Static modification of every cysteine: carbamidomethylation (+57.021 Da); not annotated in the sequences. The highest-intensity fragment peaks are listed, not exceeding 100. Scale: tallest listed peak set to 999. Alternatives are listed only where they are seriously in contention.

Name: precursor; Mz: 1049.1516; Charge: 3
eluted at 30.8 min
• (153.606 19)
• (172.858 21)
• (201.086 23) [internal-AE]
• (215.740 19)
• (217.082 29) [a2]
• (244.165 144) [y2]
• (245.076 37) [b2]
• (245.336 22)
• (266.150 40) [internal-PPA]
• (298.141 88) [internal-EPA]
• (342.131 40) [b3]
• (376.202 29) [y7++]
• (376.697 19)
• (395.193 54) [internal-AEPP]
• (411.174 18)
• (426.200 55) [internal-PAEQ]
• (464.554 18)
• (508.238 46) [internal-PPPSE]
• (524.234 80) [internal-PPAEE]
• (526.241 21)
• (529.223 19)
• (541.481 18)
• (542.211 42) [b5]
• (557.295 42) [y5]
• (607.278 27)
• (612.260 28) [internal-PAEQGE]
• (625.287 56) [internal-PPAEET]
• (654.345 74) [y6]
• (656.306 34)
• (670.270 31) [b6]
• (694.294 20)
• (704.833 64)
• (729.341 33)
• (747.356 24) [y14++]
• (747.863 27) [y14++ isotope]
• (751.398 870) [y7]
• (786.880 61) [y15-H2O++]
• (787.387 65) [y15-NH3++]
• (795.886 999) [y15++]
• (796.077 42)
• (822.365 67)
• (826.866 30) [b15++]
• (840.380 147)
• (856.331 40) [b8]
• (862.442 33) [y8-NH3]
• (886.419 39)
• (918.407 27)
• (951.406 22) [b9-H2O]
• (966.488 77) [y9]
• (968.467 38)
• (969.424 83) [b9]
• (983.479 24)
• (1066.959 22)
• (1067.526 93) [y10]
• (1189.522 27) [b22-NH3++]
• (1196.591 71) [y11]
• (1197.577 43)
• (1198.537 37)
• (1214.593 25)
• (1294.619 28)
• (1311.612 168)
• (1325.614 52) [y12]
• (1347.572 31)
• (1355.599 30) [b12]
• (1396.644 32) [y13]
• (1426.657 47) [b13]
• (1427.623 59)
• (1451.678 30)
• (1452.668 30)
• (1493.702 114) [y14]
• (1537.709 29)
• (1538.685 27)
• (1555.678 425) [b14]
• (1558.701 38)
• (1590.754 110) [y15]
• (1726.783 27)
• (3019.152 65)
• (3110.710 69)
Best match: DEPAEQGELKEEAEPPAEETSQPPPSEPK (confidence 99%)
Modifications: none
Chemical formula: C133H205N33O55
Monoisotopic mass: 3144.4259 Da
Matched intensity: 74%
Cleavages seen: 19 of 28
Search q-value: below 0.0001
Measured neutral mass: 3144.433 Da
Residues the ladder does not order: D1-E2, A4-E5, G7-E8, K10-E12, S21-Q22, P25-E27, P28-K29

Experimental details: The specimen is from Mus musculus. Sample details: material: primary myoblasts; genotype: floxed control (Tnf flox); time: 2 days differentiation; extract: cytoplasmic protein fraction. Digestion enzyme: trypsin. The fragmentation method was HCD, and the measurements were made on Orbitrap Exploris 480.